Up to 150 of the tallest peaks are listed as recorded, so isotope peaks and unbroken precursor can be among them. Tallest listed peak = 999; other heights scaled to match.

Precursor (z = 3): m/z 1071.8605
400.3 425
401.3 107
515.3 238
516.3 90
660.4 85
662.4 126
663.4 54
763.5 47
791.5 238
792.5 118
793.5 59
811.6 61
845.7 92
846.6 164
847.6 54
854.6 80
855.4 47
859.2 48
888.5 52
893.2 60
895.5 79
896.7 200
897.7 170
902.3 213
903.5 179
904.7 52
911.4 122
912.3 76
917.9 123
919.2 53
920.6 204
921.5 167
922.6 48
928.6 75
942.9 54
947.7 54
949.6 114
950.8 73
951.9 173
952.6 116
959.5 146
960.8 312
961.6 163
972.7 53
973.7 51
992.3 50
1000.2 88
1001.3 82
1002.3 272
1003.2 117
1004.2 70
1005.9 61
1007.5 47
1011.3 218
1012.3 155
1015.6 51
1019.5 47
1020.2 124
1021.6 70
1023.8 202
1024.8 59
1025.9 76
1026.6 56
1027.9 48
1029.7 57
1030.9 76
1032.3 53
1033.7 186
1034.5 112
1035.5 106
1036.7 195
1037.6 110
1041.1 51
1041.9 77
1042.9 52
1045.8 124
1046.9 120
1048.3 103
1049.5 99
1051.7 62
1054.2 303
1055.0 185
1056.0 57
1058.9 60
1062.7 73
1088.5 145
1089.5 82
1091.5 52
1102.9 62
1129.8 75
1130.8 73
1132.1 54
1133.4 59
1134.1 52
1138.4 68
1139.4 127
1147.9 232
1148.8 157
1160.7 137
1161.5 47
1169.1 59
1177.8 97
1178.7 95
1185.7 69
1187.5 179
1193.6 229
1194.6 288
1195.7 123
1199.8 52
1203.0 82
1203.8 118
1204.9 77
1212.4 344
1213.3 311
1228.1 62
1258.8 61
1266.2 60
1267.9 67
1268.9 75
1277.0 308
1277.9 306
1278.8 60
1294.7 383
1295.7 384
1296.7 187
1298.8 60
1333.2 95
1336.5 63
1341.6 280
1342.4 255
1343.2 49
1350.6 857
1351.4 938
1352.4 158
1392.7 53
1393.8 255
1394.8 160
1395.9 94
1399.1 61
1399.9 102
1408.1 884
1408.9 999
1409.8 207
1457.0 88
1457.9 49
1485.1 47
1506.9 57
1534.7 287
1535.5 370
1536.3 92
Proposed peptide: HSPELAQSVIDSGALDSLVTC(cam)LEEFDPGVK
Confidence: fairly confident
Other possibilities: none in contention
PTMs: carbamidomethylation on C21
Chemical formula: C139H221N35O50S
Monoisotopic mass: 3212.5547 Da
Precursor mass error: +1.5 ppm
Intensity explained: 34%
Bond coverage: 15 of 29
Peak identities: b_26(2+) (1408.1) | b_25(2+) (1350.6) | y_4 (400.3) | y_11 isotope (1295.7) | y_11 (1294.7) | b_23(2+) (1212.4) | b_19(2+) (960.8) | b_24(2+) (1277.0) | y_12 (1393.8) | y_7 (791.5) | y_5 (515.3) | b_22(2+) (1147.9) | y_10 (1193.6) | b_20(2+) (1011.3) | y_8 (920.6) | y_9 (1033.7) | y_12 isotope (1394.8) | y_6 (662.4) | b_18(2+) or y_16(2+) (911.4) | y_7 isotope (792.5) | b_9 (949.6) | y_9 isotope (1034.5) | y_4 isotope (401.3) | b_11 (1177.8) | y_5 isotope (516.3) | b_17(2+) (854.6) | b_9 isotope (950.8) | b_10 (1062.7) | y_13 (1506.9) | y_6 isotope (663.4) | b_14 (1392.7) | y_9-H2O (1015.6) | b_7 (763.5)

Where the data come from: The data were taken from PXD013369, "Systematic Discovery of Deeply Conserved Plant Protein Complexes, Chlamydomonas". The sample material stems from Chlamydomonas reinhardtii. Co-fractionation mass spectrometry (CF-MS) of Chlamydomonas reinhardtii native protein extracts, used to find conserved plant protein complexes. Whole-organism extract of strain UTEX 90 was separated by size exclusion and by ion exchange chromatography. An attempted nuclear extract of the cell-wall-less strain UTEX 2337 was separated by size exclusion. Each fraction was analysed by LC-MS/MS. For digestion, trypsin was used. Fragment masses are of low resolution, good to about 0.5 m/z.